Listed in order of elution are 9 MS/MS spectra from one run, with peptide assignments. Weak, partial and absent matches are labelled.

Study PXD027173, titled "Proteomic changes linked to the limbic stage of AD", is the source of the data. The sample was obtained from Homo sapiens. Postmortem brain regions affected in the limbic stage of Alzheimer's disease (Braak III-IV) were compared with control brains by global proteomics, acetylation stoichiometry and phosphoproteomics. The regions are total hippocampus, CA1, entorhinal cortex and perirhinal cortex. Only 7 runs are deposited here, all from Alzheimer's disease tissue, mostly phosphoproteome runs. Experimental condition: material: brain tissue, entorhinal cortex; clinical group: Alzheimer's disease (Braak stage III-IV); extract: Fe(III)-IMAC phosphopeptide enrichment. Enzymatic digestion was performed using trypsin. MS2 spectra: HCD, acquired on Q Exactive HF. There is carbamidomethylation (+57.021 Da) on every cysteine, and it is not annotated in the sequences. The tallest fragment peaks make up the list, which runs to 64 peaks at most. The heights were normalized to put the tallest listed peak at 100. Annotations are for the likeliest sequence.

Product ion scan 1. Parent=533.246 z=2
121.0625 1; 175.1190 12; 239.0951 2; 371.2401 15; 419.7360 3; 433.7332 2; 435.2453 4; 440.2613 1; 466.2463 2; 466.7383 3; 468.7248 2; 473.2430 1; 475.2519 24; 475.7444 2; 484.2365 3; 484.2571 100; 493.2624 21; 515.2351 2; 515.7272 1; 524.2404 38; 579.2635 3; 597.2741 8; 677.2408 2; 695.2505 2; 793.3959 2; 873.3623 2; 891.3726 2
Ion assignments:
484.2571 p-H3PO4^2
524.2404 p-H2O^2
371.2401 y3
175.1190 y1
597.2741 b5-H3PO4
419.7360 y7-H3PO4^2
891.3726 b7
793.3959 b7-H3PO4
677.2408 b5-H2O
695.2505 b5
468.7248 y7^2
873.3623 b7-H2O
440.2613 y4-H3PO4
Candidates:
  ENQRS(+79.97)PVR [almost certain]
Calculated mass: 1064.4764 Da

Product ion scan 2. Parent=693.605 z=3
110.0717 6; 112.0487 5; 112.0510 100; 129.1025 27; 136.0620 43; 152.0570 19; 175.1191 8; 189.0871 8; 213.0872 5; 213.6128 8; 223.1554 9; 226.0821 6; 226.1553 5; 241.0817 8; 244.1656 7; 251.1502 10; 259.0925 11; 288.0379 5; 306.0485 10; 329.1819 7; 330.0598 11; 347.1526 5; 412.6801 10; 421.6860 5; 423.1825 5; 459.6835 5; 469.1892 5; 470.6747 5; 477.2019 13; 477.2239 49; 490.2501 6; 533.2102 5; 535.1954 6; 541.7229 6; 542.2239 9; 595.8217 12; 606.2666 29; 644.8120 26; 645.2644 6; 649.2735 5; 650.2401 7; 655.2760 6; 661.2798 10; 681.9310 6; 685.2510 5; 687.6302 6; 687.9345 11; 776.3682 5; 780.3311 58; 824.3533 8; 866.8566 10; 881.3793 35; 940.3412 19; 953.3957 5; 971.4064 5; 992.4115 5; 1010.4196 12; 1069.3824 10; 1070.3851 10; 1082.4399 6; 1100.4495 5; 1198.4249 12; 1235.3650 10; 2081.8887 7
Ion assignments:
780.3311 y7
477.2239 y4
881.3793 y8
606.2666 y5
940.3412 b8
1198.4249 b10
1010.4196 y9
687.9345 p-NH3^3
1070.3851 b9 M+1
1069.3824 b9
175.1191 y1
650.2401 b11^2
329.1819 b3
535.1954 b9^2
421.6860 b8-H3PO4^2
1100.4495 b10-H3PO4
470.6747 b8^2
971.4064 b9-H3PO4
992.4115 y9-H2O
347.1526 y6^2
Candidates:
  KAENS(+79.97)SNEEETSSEGNMR [about even]
  KAENSS(+79.97)NEEETSSEGNMR [about even]
Too few site-determining ions to place the modification firmly.

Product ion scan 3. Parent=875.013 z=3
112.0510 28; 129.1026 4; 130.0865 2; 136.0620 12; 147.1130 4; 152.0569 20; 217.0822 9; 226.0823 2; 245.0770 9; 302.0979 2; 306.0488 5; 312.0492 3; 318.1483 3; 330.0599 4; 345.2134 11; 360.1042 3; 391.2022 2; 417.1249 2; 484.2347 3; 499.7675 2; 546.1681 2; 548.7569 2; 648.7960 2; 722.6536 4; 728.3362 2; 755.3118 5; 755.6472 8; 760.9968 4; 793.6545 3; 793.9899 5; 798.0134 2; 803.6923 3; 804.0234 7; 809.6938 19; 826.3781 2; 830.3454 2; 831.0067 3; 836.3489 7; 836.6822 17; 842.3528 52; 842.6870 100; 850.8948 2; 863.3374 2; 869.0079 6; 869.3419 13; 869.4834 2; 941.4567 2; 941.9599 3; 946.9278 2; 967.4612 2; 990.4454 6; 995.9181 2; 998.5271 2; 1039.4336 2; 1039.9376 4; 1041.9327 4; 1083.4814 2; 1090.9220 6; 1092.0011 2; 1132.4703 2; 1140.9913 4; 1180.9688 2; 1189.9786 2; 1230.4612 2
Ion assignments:
842.6870 p-H3PO4^3 M+1
842.3528 p-H3PO4^3
869.3419 p-NH3^3
345.2134 y3
217.0822 a2
245.0770 b2
755.6472 y20^3 M+1
869.0079 p-H2O^3
990.4454 y18-H3PO4^2
1090.9220 b20-H3PO4^2
793.9899 y21^3 M+1
755.3118 y20^3
147.1130 y1
1140.9913 y21-H3PO4^2
129.1026 y1-H2O
1039.9376 y18^2 M+1
360.1042 b3
484.2347 y8^2
793.6545 y21^3
1189.9786 y21^2
546.1681 b5
548.7569 y9^2
417.1249 b4
1180.9688 y21-H2O^2
1132.4703 y20^2
1039.4336 y18^2
648.7960 y11^2
967.4612 y8
998.5271 y9-H3PO4
1083.4814 y20-H3PO4^2
130.0865 y1-NH3
391.2022 y6^2
869.4834 y8-H3PO4
302.0979 internal EDG
946.9278 y17-H3PO4^2
499.7675 y9-H3PO4^2
995.9181 y17^2
Candidates:
  DEDGESGGQRS(+79.97)EAEEGEVRT(+79.97)PTK [highly likely]
Calculated mass: 2622.0120 Da

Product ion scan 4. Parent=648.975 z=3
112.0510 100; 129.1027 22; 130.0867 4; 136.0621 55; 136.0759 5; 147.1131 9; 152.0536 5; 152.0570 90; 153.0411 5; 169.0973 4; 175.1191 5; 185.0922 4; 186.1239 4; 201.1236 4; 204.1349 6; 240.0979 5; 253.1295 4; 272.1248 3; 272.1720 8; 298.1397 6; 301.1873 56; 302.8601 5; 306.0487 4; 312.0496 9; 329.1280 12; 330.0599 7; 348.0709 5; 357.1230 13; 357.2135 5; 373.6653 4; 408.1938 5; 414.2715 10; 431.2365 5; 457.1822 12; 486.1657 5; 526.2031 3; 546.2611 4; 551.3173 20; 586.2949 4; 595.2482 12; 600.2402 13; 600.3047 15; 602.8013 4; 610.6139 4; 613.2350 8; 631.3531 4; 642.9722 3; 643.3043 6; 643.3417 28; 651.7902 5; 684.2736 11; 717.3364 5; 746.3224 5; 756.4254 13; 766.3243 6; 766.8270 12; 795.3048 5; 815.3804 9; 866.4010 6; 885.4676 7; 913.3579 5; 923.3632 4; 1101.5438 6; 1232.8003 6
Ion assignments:
301.1873 y3
643.3417 y7
129.1027 y1-H2O
756.4254 y8
595.2482 b10^2
414.2715 y4
147.1131 y1
885.4676 y9
766.3243 b14^2
1101.5438 y11
643.3043 p-NH3^3
204.1349 y2
866.4010 y16^2
651.7902 b11^2
717.3364 b14-H3PO4^2
186.1239 a2
602.8013 b11-H3PO4^2
546.2611 b10-H3PO4^2
130.0867 y1-NH3
272.1248 internal PSS
642.9722 p-H2O^3
Candidates:
  VNHKT(+79.97)PSSEELGGDIPGK [highly likely]
  VNHKTPS(+79.97)SEELGGDIPGK [less likely]
Too few site-determining ions to place the modification firmly.
Calculated mass: 1943.8990 Da

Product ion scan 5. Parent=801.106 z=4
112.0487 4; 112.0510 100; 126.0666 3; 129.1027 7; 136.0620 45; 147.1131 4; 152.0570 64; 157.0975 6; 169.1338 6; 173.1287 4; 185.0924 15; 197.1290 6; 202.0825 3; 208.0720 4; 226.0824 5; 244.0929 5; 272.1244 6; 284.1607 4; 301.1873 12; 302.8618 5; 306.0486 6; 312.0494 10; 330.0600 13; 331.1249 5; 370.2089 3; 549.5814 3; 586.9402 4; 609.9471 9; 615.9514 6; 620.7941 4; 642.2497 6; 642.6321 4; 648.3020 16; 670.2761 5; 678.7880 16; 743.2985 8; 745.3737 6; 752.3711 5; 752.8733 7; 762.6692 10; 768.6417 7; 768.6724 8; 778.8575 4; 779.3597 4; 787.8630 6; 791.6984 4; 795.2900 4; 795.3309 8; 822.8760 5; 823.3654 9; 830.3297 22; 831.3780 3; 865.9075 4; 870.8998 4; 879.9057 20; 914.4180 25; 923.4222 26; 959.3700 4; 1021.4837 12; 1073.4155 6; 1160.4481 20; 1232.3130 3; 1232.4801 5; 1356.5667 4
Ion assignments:
923.4222 b19^2
914.4180 b19-H2O^2
830.3297 y8
1160.4481 y11
879.9057 b18^2
678.7880 y13^2
648.3020 b20^3
185.0924 b2
1021.4837 b21^2
301.1873 y3
823.3654 b17^2
743.2985 y7
129.1027 y1-H2O
169.1338 internal PV-CO
1073.4155 y10
272.1244 b3
157.0975 a2
197.1290 internal PV
642.2497 y6
615.9514 b19^3
226.0824 y4-NH3^2
331.1249 internal SNE
670.2761 y13-NH3^2
244.0929 internal NE
147.1131 y1
1356.5667 y13
870.8998 b18-H2O^2
284.1607 y3-NH3
586.9402 b18^3
959.3700 y9
370.2089 y4-H3PO4
202.0825 internal SN
Candidates:
  SPSPSSPAAVNHHSSSDISPVSNESTSSS(+79.97)PGK [more likely than not]
  SPSPSSPAAVNHHSSSDISPVSNESTSS(+79.97)SPGK [less likely]
  SPSPSSPAAVNHHSSSDISPVSNESTS(+79.97)SSPGK [less likely]
Too few site-determining ions to place the modification firmly.

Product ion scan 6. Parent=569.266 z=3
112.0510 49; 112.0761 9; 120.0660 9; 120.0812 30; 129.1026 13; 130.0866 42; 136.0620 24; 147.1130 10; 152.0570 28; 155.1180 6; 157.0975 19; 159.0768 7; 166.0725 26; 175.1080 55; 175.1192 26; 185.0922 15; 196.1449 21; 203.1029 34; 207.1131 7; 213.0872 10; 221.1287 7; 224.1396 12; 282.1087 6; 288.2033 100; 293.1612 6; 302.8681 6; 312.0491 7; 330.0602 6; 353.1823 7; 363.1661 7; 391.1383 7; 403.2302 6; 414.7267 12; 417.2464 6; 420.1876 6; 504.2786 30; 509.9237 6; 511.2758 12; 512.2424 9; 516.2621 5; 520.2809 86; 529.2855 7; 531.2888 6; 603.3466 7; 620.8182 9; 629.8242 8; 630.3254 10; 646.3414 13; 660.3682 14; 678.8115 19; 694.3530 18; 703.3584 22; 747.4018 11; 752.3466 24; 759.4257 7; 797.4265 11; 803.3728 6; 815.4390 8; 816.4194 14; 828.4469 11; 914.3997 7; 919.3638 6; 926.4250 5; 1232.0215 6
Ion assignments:
288.2033 y2
175.1080 a2
203.1029 b2
120.0812 Imm-F
175.1192 y1
752.3466 y12^2
703.3584 y12-H3PO4^2
678.8115 y11^2
185.0922 b2-H2O
630.3254 y11-H3PO4^2 M+1
629.8242 y11-H3PO4^2
815.4390 y7-H3PO4
531.2888 y4
403.2302 y3
Candidates:
  TTFSENLSS(+79.97)KQDIR [about even]
  TTFSENLS(+79.97)SKQDIR [about even]
  TTFS(+79.97)ENLSSKQDIR [less likely]
Too few site-determining ions to place the modification firmly.

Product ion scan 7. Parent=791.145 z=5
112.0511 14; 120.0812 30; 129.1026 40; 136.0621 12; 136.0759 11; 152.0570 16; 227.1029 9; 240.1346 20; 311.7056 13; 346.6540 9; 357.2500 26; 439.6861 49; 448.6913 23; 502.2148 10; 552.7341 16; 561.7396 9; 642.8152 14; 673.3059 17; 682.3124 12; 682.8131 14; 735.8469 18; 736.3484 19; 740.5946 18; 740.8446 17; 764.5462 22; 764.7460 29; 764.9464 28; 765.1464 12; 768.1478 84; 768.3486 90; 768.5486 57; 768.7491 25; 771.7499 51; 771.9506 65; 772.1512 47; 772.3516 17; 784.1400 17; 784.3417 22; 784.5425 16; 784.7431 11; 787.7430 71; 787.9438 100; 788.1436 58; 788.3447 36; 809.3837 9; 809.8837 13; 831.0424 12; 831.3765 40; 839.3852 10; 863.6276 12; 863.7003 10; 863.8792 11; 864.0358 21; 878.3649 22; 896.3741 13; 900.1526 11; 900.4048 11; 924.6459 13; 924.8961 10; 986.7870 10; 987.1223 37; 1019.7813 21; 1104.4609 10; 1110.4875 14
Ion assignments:
787.9438 p-NH3^5 M+1
787.7430 p-NH3^5
788.1436 p-NH3^5 M+2
439.6861 b8-H2O^2
129.1026 y1-H2O
788.3447 p-NH3^5 M+3
120.0812 Imm-F
357.2500 y3
448.6913 b8^2
878.3649 b8-H2O
864.0358 y22^3 M+1
240.1346 b2-H2O
736.3484 y13-H3PO4^2 M+1
735.8469 y13-H3PO4^2
673.3059 b12-H2O^2
552.7341 b10-H2O^2
642.8152 y11-H3PO4^2
682.8131 b12^2 M+1
311.7056 y5^2
896.3741 b8
809.8837 y14-H3PO4^2 M+1
682.3124 b12^2
136.0759 Imm-Y
502.2148 b4
863.7003 y22^3
1104.4609 b10-H2O
561.7396 b10^2
346.6540 b6-H2O^2
809.3837 y14-H3PO4^2
Candidates:
  EKEDAHADPEIQPMKEDDGTFGEYS(+79.97)DAEDHKPLK [highly likely]
Calculated mass: 3950.6830 Da

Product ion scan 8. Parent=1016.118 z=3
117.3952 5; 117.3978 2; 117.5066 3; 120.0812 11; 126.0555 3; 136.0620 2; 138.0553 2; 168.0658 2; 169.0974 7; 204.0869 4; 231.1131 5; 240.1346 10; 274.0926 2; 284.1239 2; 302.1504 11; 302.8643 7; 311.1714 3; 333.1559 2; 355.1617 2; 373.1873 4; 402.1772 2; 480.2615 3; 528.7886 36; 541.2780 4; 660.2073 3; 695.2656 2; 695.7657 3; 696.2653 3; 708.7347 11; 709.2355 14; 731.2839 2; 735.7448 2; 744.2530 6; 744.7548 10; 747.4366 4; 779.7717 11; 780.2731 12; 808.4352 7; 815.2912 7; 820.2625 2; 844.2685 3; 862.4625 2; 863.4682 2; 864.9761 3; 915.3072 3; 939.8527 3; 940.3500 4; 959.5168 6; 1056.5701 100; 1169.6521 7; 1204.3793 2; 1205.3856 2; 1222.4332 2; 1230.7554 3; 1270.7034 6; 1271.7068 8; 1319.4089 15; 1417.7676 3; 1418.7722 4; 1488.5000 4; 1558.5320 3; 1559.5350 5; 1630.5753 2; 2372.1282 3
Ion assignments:
1056.5701 y10
528.7886 y10^2
1319.4089 b11
120.0812 Imm-F
240.1346 internal PAA
1271.7068 y12 M+1
169.0974 internal PA
1169.6521 y11
959.5168 y9
1270.7034 y12
1559.5350 b14 M+1
747.4366 y7
1418.7722 y13 M+1
1558.5320 b14
915.3072 b8
480.2615 y9^2
311.1714 internal PAAA
1417.7676 y13
844.2685 b7
1204.3793 b10
1205.3856 b10 M+1
284.1239 internal DPA
333.1559 b3
355.1617 internal DPAA
863.4682 y8 M+1
402.1772 b4-H3PO4
862.4625 y8
Candidates:
  FGQS(+79.97)PSCACEDPAAAFTLPPDVATSTLR [highly likely]
  FGQSPS(+79.97)CACEDPAAAFTLPPDVATSTLR [less likely]
Too few site-determining ions to place the modification firmly.
Calculated mass: 3045.3249 Da

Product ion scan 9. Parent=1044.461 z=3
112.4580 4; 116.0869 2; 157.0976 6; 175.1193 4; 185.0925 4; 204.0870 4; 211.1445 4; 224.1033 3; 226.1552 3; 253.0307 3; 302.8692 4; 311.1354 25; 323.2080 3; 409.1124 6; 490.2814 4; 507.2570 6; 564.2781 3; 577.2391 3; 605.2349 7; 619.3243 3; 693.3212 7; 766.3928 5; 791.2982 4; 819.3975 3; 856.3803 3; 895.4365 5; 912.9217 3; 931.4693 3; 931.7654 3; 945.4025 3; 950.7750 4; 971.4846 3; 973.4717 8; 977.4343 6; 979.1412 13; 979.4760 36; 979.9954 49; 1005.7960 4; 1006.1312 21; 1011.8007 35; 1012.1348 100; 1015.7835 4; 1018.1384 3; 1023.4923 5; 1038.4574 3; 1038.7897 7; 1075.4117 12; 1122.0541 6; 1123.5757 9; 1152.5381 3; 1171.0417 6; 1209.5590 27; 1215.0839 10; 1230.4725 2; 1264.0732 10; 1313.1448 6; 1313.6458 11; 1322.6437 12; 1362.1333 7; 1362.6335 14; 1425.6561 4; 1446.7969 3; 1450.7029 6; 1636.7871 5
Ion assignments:
1012.1348 p-H3PO4^3 M+1
979.9954 y16^2
1011.8007 p-H3PO4^3
1209.5590 y10
311.1354 b4-H3PO4
1362.6335 y24^2 M+1
1075.4117 b12-H3PO4
1322.6437 y11
1313.6458 y24-H3PO4^2 M+1
1264.0732 y22^2
1215.0839 y22-H3PO4^2
605.2349 b6
1038.7897 p-NH3^3
693.3212 b8-H3PO4
1362.1333 y24^2
1122.0541 y20-H3PO4^2
157.0976 a2
1313.1448 y24-H3PO4^2
507.2570 b6-H3PO4
1171.0417 y20^2
1450.7029 y12
409.1124 b4
1636.7871 y13
1023.4923 y8
766.3928 y6
895.4365 y7
490.2814 y4
791.2982 b8
185.0925 b2
175.1193 y1
912.9217 b18-H3PO4^2
226.1552 internal PK
577.2391 a6
931.4693 y15^2
971.4846 y16-NH3^2
1152.5381 y9
1038.4574 p-H2O^3
224.1033 b3-H2O
323.2080 internal PPK
619.3243 y5
856.3803 b17-H3PO4^2
564.2781 b7-H3PO4
Candidates:
  SPGS(+79.97)PVGEGTGS(+79.97)PPKWQIGEQEFEALMR [about even]
  S(+79.97)PGSPVGEGTGS(+79.97)PPKWQIGEQEFEALMR [less likely]
  SPGS(+79.97)PVGEGT(+79.97)GSPPKWQIGEQEFEALMR [less likely]
Too few site-determining ions to place the modification firmly.